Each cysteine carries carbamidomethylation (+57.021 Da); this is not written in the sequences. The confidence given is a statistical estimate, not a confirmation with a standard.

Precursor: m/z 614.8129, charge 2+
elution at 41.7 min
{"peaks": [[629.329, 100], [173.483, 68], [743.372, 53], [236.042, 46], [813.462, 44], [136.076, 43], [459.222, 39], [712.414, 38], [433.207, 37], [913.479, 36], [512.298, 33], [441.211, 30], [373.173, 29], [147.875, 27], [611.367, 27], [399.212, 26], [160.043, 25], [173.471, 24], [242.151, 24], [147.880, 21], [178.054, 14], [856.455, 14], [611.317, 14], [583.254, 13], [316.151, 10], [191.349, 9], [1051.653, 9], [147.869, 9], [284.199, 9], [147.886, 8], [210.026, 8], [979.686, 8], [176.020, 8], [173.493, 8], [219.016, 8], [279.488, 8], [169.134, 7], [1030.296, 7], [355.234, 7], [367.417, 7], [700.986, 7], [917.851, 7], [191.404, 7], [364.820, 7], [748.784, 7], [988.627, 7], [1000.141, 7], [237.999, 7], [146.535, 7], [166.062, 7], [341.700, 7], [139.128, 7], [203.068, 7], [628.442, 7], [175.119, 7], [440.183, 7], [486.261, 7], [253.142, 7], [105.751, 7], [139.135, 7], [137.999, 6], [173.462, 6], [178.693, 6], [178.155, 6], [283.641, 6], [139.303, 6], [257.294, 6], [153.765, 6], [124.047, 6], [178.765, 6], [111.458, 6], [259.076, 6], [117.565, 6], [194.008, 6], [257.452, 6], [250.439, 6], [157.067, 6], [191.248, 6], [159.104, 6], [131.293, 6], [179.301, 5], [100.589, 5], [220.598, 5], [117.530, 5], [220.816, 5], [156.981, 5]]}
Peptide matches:
- SDLGLNPVNDGK	99%
Modified residues: none; Formula: C51H85N15O20; Precursor error: +1.4 ppm; Backbone bonds with an ion: 6 of 11; From protein: Ribosome-recycling factor (frr, Q72DQ9); Protein positions: 86-97; Neutral mass: 1227.611 Da; Residues whose order the peaks leave open: S1-D2, P7-V8, N9-K12
Fragment assignments:
* 433.21 = y4
* 629.33 = y6
* 743.37 = y7
* 856.46 = y8
* 913.48 = y9
* 203.07 = b2
* 316.15 = b3
* 373.17 = b4
* 486.26 = b5
* 611.32 = y6-H2O
* 284.20 = int. LGL

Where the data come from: Material from Nitratidesulfovibrio vulgaris str. Hildenborough was analysed. Sample details: strain: Hildenborough DSM 644; material: whole cell pellet; treatment: no sulfamethoxazole; dose: 0 µM; medium: hydrogen, acetate, sulfate; time: day 31, late stationary phase; extract: tryptic digest of crude extract. The protein sample was treated with trypsin for digestion. Fragmentation by HCD; spectra measured on Orbitrap Fusion.